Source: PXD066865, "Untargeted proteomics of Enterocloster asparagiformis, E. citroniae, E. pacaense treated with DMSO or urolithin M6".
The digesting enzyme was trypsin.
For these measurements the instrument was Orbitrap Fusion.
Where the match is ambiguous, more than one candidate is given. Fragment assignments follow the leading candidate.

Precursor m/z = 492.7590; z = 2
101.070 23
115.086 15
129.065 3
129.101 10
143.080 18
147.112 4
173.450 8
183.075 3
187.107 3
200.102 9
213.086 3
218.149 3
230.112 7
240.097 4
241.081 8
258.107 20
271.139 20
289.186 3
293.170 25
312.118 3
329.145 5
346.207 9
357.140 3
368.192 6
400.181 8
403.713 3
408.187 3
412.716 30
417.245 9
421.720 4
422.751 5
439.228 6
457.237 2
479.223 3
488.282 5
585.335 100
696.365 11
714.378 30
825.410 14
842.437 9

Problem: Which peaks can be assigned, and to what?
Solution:
imm. Q 101.070
a2 115.086
AG internal 129.065
y1-H2O 129.101
b2 143.080
y1 147.112
AQ internal 200.102
y2 218.149
QE-CO internal 230.112
QE-H2O internal 240.097
QE internal 258.107
b3 271.139
y3 289.186
y7++ 293.170
AQE internal 329.145
y4 346.207
PAAGA internal 368.192
b4 400.181
y9-H2O++ 412.716
y5 417.245
y9++ 421.720
PAAGAA internal 439.228
y10++ 457.237
b5-H2O 479.223
y6 488.282
y7 585.335
y8-H2O 696.365
y8 714.378
y9-NH3 825.410
y9 842.437

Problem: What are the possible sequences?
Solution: AAQEPAAGAAK (0.99)

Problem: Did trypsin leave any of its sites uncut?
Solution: Count: 0.

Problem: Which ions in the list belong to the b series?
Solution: b2, b3 and b4.

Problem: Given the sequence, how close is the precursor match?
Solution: Computed m/z 492.7591, giving -0.2 ppm error.